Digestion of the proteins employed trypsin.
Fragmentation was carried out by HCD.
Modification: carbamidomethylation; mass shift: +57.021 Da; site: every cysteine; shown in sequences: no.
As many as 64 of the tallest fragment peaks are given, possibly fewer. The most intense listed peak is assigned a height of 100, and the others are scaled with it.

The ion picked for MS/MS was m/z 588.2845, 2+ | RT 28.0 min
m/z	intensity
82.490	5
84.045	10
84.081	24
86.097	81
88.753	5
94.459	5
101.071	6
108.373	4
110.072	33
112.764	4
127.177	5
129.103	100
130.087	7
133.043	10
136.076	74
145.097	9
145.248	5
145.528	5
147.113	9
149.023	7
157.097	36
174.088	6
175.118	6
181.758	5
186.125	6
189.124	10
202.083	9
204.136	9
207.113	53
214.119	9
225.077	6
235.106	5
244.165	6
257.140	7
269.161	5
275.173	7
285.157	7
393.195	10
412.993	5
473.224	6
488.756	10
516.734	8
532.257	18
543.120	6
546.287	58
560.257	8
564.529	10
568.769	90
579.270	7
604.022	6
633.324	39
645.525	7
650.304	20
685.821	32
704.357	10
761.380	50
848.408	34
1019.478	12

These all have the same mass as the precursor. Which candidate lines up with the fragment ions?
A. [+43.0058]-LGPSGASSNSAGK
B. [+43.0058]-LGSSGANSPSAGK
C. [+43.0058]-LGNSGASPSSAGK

C, i.e. [+43.0058]-LGNSGASPSSAGK.

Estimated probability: 99%
Annotation: y1 = 147.11, y2 = 204.14, y3 = 275.17, y6 = 546.29, y7 = 633.32, y8 = 704.36, y9 = 761.38, y10 = 848.41, y12 = 1019.48, b1 = 157.10, b2 = 214.12, y1-NH3 = 130.09, y11-NH3++ = 473.22, a1 = 129.10, a2 = 186.13, internal NS-CO = 174.09, internal NS = 202.08, imm. K-NH3 = 84.08, imm. L/I = 86.10